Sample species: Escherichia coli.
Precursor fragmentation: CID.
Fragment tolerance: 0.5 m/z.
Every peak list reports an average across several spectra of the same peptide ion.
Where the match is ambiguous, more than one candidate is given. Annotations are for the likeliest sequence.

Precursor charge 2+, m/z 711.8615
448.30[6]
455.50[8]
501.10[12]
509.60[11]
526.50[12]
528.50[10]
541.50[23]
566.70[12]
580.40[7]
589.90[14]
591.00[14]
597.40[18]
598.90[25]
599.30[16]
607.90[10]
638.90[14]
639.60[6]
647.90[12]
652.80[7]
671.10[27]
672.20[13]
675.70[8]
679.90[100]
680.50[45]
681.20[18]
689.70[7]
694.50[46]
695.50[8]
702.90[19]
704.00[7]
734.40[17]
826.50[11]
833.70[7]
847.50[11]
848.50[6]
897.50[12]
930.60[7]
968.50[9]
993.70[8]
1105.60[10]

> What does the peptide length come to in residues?
Residues: 13.

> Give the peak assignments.
597.40 -> y6, 734.40 -> y7, 847.50 -> y8, 541.50 -> y10^2, 598.90 -> y11^2, 826.50 -> b7, 897.50 -> b8, 968.50 -> b9, 1105.60 -> b10, 638.90 -> b12^2, 580.40 -> y6-17, 702.90 -> precursor-18^2, 848.50 -> y8 M+1

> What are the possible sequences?
IIDSM(+15.99)IHAAHNGK - 0.99

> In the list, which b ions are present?
b7, b8, b9, b10 and b12.

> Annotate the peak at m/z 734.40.
mz=734.40; ion=y7; description=the last 7 residues (HAAHNGK), charge 1+